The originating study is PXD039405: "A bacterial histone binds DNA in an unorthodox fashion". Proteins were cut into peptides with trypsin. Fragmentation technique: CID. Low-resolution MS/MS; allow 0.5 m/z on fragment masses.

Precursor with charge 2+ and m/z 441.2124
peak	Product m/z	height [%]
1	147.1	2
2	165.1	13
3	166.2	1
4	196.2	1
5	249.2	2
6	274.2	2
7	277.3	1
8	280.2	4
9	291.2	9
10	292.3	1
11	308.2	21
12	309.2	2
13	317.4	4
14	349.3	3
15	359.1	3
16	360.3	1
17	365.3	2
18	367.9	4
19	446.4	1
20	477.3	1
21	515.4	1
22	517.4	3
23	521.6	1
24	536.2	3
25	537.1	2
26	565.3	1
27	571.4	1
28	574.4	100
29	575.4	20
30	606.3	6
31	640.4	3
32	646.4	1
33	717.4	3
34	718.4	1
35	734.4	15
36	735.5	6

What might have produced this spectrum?
1. FC[Carbamidomethyl]GAEGIK (confident, 99%)

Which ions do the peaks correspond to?
a2 280.2 | b2-NH3 291.2 | b2 308.2 | y3 317.4 | y7²⁺ 367.9 | y5 517.4 | b5 565.3 | y6 574.4 | y6 M+1 575.4 | y7 734.4

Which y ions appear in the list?
y3, y5, y6 and y7.